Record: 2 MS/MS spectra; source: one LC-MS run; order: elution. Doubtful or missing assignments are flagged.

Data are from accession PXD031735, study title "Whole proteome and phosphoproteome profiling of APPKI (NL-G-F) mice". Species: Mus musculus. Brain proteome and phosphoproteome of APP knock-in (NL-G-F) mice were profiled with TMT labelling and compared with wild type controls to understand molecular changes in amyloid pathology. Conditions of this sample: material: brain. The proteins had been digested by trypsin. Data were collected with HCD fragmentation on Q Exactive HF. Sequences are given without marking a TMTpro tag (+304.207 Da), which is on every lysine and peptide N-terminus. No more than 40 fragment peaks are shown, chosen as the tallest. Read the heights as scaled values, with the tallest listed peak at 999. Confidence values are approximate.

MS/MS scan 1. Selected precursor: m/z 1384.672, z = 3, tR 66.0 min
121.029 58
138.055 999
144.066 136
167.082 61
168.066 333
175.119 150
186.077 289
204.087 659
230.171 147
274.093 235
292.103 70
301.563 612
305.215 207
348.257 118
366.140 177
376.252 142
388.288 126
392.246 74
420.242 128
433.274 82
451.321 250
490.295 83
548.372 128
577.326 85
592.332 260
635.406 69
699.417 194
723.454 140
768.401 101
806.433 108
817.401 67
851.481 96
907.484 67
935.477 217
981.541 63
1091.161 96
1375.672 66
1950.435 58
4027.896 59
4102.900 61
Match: none found

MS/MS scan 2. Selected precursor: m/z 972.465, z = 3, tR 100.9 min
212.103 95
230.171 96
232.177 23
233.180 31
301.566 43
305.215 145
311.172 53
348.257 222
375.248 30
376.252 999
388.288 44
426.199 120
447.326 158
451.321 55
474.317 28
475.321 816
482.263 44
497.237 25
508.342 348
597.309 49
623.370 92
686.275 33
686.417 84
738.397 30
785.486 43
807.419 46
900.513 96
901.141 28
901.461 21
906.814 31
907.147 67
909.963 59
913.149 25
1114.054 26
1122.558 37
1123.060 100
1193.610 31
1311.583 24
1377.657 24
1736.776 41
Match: no peptide assigned